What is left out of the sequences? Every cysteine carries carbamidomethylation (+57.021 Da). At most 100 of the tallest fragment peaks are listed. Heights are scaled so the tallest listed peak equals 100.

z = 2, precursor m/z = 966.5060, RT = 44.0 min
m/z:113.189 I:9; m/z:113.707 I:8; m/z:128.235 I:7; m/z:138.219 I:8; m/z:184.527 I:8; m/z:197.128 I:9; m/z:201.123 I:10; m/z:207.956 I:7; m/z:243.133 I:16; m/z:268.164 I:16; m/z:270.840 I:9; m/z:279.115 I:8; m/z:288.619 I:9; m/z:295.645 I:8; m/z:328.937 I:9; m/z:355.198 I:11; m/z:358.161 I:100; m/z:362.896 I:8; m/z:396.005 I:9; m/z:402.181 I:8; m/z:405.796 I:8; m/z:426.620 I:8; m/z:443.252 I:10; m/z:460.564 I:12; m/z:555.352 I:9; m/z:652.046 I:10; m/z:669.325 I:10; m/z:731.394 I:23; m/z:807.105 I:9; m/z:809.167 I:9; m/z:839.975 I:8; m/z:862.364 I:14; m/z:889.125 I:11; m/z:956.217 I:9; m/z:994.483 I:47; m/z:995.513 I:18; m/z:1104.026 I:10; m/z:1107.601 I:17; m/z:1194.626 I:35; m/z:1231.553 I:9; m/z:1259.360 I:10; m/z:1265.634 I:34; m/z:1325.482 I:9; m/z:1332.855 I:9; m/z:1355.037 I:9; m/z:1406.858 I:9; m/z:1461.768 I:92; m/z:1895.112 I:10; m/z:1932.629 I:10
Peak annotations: y(5) = 669.325, y(8) +PDL = 994.483, y(9) +L = 1107.601, y(10) +S = 1194.626, y(11) +A = 1265.634, y(13) +PV = 1461.768, y(13)^2 = 731.394, b(2) +LE = 243.133, b(3) +D = 358.161, int. PV = 197.128, int. SL = 201.123, int. PVA = 268.164, int. PVAS = 355.198
Leading candidate: LEDIPVASLPDLHDIER (confidence 99%)
PTMs: none
Chemical formula: C85H138N22O29
Monoisotopic mass: 1931.0000 Da
Precursor error: -1.3 ppm
Matched intensity: 55%
Protein's organism: Homo sapiens

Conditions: Organism(s): Homo sapiens. The protease used was trypsin. Dissociation method: HCD.